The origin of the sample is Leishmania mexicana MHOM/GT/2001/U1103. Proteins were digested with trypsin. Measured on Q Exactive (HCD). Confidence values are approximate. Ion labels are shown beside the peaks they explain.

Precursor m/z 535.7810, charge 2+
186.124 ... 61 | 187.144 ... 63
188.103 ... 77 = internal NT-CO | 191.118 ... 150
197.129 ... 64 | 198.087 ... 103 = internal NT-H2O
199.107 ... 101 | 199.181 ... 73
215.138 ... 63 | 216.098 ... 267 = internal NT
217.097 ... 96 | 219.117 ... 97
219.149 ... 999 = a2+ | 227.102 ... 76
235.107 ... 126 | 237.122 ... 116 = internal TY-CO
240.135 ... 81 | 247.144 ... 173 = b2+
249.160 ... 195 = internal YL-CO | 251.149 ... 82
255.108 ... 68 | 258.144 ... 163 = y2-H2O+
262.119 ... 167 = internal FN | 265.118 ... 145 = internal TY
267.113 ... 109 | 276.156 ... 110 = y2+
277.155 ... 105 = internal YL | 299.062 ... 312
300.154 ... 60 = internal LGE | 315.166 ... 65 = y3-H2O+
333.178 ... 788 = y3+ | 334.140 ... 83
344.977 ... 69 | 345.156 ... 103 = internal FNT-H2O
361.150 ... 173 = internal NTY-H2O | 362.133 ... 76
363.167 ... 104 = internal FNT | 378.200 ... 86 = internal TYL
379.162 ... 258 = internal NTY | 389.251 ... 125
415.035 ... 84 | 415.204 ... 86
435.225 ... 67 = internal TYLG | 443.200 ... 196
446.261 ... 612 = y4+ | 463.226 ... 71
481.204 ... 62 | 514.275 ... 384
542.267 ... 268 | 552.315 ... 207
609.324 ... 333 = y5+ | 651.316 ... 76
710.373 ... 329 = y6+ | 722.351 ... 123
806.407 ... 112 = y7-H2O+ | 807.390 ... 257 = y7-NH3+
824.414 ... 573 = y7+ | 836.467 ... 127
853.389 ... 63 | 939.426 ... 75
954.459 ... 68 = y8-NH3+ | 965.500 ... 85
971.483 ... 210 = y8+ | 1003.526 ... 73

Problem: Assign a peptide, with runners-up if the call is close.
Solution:
1) VFNTYLGEK, probability 99%

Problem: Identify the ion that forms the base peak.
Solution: m/z 219.149 represents a2+, namely the first 2 residues (VF), charge 1+, minus CO.

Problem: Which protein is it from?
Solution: Uncharacterized protein (LMXM_16_1550, E9AQW8), residues 601 to 609.

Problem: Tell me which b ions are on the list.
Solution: b2.